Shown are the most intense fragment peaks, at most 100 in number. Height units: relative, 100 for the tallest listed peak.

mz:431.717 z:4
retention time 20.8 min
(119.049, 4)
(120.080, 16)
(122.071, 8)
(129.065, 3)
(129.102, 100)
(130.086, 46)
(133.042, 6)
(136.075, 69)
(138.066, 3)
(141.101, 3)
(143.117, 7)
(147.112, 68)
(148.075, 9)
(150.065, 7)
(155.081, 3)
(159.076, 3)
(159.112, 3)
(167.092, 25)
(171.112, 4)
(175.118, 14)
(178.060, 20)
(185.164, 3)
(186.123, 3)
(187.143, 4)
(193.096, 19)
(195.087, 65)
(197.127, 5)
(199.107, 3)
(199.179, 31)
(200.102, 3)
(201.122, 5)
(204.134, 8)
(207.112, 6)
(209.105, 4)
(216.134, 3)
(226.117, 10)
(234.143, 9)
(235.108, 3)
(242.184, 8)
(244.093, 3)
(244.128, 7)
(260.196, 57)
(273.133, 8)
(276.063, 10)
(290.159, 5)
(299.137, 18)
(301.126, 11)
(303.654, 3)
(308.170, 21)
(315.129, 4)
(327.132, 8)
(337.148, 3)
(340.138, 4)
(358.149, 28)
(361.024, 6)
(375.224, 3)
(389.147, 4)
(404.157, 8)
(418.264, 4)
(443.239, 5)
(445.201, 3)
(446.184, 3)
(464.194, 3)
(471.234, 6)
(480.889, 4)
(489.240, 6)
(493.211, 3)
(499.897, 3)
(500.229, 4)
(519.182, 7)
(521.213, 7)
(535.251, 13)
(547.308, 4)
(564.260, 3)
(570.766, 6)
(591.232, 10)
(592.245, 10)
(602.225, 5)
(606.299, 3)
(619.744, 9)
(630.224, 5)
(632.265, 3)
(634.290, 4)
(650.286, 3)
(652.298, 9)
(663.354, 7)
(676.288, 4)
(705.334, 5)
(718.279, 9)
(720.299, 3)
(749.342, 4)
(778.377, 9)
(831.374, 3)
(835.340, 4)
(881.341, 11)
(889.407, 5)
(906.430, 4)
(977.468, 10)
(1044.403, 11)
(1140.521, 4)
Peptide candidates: {"LIGHYYAQDKC[Carbamidomethyl]DIK": 0.99}
Monoisotopic mass: 1722.8399 Da | Cleavages seen: 12 of 13 | Protein: Glutamine--fructose-6-phosphate aminotransferase [isomerizing] (GFA1, B7G6T5) | Protein's organism: Phaeodactylum tricornutum | Residues whose order the peaks leave open: none
Peaks accounted for: y1-H2O = 129.102, y1-NH3 = 130.086, imm C(cam) = 133.042, imm Y = 136.075, y1 = 147.112, a2 = 199.179, y2-H2O = 242.184, y2 = 260.196, int(IGH) = 308.170, int(AQD) = 315.129, int(GHY) = 358.149, y3 = 375.224, int(C[Carbamidomethyl]DI) = 389.147, int(DKC[Carbamidomethyl]) = 404.157, y7-NH3(2+) = 445.201, int(HYY) = 464.194, int(IGHY) = 471.234, y11(3+) = 480.889, y8(2+) = 489.240, y12(3+) = 499.897, y12(3+)+i = 500.229, int(DKC[Carbamidomethyl]D) = 519.182, int(GHYY) = 521.213, y4 = 535.251, y9(2+) = 570.766, y10(2+) = 652.298, y5 = 663.354, y12(2+) = 749.342, y6 = 778.377, y7-NH3 = 889.407, y7 = 906.430, y8 = 977.468, y9 = 1140.521

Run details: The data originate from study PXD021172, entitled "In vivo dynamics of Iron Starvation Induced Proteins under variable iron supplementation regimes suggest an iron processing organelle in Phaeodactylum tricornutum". Material from Phaeodactylum tricornutum was analysed. Experimental condition: material: cells. The protease here was trypsin. What were the spectra measured on? Q Exactive Plus.